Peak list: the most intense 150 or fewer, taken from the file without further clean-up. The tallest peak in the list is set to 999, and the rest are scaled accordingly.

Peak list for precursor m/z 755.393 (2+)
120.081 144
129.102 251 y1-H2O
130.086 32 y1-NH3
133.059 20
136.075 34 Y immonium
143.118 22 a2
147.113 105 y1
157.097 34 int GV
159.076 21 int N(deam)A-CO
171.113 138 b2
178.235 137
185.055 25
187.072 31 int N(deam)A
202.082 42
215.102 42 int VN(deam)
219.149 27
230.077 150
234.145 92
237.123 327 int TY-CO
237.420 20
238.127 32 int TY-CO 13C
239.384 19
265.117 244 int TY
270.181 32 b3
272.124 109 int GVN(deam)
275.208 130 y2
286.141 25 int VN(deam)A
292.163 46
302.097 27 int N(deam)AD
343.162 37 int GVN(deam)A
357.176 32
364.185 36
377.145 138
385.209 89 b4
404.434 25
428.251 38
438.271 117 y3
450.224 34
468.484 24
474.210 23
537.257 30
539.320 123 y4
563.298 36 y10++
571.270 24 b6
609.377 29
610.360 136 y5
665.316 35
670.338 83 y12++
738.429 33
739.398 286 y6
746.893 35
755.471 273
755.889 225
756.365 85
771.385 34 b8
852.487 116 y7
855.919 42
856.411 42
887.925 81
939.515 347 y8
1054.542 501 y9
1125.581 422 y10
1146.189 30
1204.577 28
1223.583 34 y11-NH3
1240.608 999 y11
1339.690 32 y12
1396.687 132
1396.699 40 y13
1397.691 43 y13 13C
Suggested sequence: LGVN(deam)ADSIEATYKK
Estimated probability: 99%
Other contenders: none
Modifications: deamidation on N4
Monoisotopic mass: 1508.7722 Da
Matched intensity: 70%
Backbone bonds with an ion: 13 of 13
Protein: Large ribosomal subunit protein uL18 (LOC113492511, A0A7E5VBX4)
Protein positions: 229-242
Taxon: Trichoplusia ni
Precursor neutral mass: 1508.771 Da

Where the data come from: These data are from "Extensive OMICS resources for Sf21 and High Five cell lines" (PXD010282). The study's record names Spodoptera frugiperda and Trichoplusia ni. Proteins were cut into peptides with trypsin. Processing: isotope clusters collapsed and converted to charge 1; other peaks left as measured.